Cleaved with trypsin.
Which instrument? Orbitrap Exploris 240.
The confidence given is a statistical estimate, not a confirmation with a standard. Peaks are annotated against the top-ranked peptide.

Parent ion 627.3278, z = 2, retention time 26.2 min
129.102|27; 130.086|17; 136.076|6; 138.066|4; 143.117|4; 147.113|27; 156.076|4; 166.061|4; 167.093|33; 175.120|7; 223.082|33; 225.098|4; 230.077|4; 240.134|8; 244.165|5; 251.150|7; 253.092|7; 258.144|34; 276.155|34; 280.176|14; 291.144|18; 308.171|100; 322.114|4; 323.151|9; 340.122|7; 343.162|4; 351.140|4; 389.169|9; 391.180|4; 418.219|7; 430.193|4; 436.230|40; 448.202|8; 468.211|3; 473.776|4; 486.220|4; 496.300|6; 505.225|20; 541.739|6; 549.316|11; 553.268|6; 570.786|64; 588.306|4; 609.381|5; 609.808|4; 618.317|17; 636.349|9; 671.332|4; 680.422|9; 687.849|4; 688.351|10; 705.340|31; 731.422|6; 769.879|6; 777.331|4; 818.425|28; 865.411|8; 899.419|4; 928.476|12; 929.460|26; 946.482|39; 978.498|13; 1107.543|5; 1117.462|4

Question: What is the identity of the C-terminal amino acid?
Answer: It is lysine (K).

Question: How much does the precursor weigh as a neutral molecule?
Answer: The expression (m/z − 1.00728) × 2 evaluates to 1252.641 Da.

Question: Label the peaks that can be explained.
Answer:
129.102: y1-H2O
130.086: y1-NH3
147.113: y1
230.077: internal-GGD
258.144: y2-H2O
276.155: y2
280.176: a2
308.171: b2
343.162: internal-LGGD
391.180: y3
418.219: b3-H2O
430.193: y4-H2O
436.230: b3
448.202: y4
505.225: y5
549.316: b4
570.786: y10++
636.349: b5
705.340: y7
731.422: b6-H2O
818.425: y8
928.476: y9-H2O
929.460: y9-NH3
946.482: y9
978.498: b9
1107.543: b10

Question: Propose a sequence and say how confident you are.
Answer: IH[Carbamidomethyl]QISLGGDEK
How sure: very likely, 90%
Competing matches: none close

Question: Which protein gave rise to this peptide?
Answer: Propionyl CoA carboxylase beta subunit (lpg1827, Q5ZUH1, Legionella pneumophila), residues 33 to 43.

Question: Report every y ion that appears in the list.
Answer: y1, y2, y3, y4, y5, y7, y8, y9 and y10.

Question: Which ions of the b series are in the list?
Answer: b2, b3, b4, b5, b9 and b10.

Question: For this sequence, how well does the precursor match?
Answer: Calc. m/z 627.3279, error -0.1 ppm.